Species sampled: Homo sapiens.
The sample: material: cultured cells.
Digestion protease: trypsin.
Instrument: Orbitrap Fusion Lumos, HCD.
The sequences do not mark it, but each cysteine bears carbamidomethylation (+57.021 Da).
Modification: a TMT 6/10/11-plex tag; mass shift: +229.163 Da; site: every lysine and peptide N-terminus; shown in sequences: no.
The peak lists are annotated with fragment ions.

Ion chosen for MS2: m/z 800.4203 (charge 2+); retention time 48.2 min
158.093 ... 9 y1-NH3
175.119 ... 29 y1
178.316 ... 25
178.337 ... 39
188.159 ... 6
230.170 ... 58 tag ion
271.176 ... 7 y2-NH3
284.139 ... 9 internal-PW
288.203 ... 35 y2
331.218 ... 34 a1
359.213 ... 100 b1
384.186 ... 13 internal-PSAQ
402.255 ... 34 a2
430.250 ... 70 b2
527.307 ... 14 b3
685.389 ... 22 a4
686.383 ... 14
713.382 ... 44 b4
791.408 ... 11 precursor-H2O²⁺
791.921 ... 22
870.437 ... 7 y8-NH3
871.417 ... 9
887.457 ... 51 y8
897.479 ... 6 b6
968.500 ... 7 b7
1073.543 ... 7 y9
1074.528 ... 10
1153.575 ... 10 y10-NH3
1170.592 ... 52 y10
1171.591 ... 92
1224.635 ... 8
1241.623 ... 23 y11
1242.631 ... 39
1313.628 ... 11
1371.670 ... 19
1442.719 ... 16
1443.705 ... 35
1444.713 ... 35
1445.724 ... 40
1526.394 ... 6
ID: EAPWPSAQSEIR
Conf.: 99%
Calculated mass: 1598.8256 Da
Error: +0.3 ppm
Intensity explained: 61%
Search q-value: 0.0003
From protein: GTPase-activating protein and VPS9 domain-containing protein 1 (GAPVD1, Q14C86)
Precursor neutral mass: 1598.826 Da
Order not shown by the fragments: P5-S6, Q8-E10